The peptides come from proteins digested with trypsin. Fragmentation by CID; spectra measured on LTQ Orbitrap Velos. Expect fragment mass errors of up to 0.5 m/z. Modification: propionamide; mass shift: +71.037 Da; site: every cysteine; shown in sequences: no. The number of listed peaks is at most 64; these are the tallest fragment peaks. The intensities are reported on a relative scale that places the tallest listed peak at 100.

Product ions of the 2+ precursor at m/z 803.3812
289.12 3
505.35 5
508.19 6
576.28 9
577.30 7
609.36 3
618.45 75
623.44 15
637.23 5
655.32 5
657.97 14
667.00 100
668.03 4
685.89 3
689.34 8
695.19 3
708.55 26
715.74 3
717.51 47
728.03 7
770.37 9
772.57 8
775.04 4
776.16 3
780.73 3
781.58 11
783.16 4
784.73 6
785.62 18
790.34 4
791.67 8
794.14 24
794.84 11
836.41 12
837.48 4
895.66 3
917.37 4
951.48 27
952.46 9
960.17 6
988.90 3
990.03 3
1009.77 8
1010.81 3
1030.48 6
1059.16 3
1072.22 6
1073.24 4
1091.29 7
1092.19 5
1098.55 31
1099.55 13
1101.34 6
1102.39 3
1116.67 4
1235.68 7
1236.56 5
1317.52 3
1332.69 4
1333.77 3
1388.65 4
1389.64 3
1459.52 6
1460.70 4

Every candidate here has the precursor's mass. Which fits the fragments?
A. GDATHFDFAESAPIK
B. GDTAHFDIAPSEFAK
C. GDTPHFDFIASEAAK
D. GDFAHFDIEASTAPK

(C)
Matched b and y ions per candidate: 5 for A, 7 for B, 23 for C and 4 for D.

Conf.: very strong, 99%
Ions assigned:
| m/z | ion |
|---|---|
| 289.12 | y3 |
| 505.35 | y5 |
| 576.28 | y6 |
| 689.34 | y7 |
| 836.41 | y8 |
| 951.48 | y9 |
| 1098.55 | y10 |
| 1235.68 | y11 |
| 618.45 | y11++ |
| 1332.69 | y12 |
| 667.00 | y12++ |
| 717.51 | y13++ |
| 775.04 | y14++ |
| 508.19 | b5 |
| 655.32 | b6 |
| 770.37 | b7 |
| 917.37 | b8 |
| 1030.48 | b9 |
| 1317.52 | b12 |
| 1388.65 | b13 |
| 1459.52 | b14 |
| 657.97 | y12-H2O++ |
| 708.55 | y13-H2O++ |
| 637.23 | b6-H2O |
| 794.14 | precursor-H2O++ |
| 837.48 | y8 isotope |
| 952.46 | y9 isotope |
| 1099.55 | y10 isotope |
| 1236.56 | y11 isotope |
| 1333.77 | y12 isotope |
| 1389.64 | b13 isotope |
| 1460.70 | b14 isotope |